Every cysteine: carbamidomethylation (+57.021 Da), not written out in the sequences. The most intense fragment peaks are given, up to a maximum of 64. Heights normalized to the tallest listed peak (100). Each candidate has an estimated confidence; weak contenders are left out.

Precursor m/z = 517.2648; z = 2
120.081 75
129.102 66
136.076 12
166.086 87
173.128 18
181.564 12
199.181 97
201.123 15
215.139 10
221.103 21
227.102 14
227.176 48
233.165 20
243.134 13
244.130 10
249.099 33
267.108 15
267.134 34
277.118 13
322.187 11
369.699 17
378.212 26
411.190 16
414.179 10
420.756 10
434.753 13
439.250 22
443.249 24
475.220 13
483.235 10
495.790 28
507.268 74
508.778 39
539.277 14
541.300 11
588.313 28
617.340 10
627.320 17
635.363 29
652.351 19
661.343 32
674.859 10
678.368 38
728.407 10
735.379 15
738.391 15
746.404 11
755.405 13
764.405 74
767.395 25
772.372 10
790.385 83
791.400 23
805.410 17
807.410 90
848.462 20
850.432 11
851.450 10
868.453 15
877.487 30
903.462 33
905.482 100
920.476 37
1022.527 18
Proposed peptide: LDKPSPETF, 85%
Elemental formula: C47H72N10O16 | Theoretical neutral mass: 1032.5128 Da | Precursor mass error: +2.2 ppm | Intensity explained: 16% | Bond coverage: 4 of 8 | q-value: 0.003 | Protein's organism: Homo sapiens | Cleavage: one end was not made by the enzyme
Explained peaks: 120.081: Imm-F | 166.086: y1 | 201.123: a2 | 267.134: y2 | 475.220: y4-H2O | 541.300: b5 | 767.395: b7 | 805.410: y7 | 850.432: b8-H2O

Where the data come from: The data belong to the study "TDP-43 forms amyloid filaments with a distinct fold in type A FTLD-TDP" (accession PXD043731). The sample was taken from Homo sapiens. The protein sample was treated with chymotrypsin for digestion. Spectra were acquired by HCD fragmentation; the instrument was Orbitrap Eclipse.